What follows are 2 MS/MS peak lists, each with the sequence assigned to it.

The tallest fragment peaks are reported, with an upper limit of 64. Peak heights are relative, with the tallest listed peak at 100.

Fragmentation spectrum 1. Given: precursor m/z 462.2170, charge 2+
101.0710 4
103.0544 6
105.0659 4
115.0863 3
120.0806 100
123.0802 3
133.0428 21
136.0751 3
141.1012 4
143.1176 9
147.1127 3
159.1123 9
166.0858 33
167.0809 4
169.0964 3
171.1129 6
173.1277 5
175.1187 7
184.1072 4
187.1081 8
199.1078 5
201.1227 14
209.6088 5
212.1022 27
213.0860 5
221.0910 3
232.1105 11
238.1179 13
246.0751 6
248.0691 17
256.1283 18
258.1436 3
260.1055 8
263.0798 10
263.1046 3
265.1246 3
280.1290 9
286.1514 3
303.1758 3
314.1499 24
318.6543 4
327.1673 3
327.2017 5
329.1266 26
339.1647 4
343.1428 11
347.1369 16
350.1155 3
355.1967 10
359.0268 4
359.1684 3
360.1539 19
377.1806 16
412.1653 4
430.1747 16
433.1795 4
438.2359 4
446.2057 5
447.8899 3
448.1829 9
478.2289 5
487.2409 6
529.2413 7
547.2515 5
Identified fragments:
  166.0858 y1
  280.1290 y2
  377.1806 y3
  478.2289 y4
  187.1081 b2
  347.1369 b3
  446.2057 b4
  547.2515 b5
  263.1046 y2-NH3
  359.1684 y3-H2O
  360.1539 y3-NH3
  169.0964 b2-H2O
  329.1266 b3-H2O
  529.2413 b5-H2O
  159.1123 a2
  171.1129 internal TP-CO
  173.1277 internal VT-CO
  184.1072 internal PN-CO
  199.1078 internal TP
  201.1227 internal VT
  212.1022 internal PN
  232.1105 internal C[+57.0215]V-CO
  248.0691 internal SC[+57.0215]
  260.1055 internal C[+57.0215]V
  448.1829 internal SC[+57.0215]VT
  120.0806 F immonium
  133.0428 C(cam) immonium
Sequence: VSC[+57.0215]VTPNF
ID confidence: 99%
Chemical formula: C40H62N10O13S | Theoretical neutral mass: 922.4219 Da | Precursor mass error: -2.6 ppm | Cleavages seen: 6 of 7 | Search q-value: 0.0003 | Species: Homo sapiens

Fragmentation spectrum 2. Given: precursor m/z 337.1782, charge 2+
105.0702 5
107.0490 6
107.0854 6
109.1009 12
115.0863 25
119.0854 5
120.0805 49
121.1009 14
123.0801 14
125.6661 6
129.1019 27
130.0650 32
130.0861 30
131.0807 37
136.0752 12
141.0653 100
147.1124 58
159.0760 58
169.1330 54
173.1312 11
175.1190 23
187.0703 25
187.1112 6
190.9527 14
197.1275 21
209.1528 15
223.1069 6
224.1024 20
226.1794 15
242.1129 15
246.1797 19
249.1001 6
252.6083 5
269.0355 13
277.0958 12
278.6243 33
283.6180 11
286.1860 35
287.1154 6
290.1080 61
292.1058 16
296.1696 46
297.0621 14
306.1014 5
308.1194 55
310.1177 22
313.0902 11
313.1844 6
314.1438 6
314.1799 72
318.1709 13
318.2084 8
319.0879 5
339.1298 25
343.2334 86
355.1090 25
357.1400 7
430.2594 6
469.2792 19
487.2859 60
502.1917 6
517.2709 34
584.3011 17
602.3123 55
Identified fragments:
  147.1124 y1
  246.1797 y2
  343.2334 y3
  430.2594 y4
  487.2859 y5
  602.3123 y6
  187.0703 b2
  129.1019 y1-H2O
  130.0861 y1-NH3
  469.2792 y5-H2O
  584.3011 y6-H2O
  159.0760 a2
  224.1024 internal GSP-H2O
  242.1129 internal GSP
  357.1400 internal DGSP
Sequence: ADGSPVK
ID confidence: 99%
Chemical formula: C28H48N8O11 | Theoretical neutral mass: 672.3443 Da | Precursor mass error: -3.6 ppm | Cleavages seen: 6 of 6 | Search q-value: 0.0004

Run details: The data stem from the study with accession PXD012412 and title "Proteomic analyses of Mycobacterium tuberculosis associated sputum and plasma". Species listed for the study: Mycobacterium tuberculosis and Homo sapiens. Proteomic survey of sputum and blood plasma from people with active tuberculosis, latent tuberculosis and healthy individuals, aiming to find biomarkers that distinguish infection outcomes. Digest: trypsin. Instrument used: Q Exactive. Fragmentation used: HCD.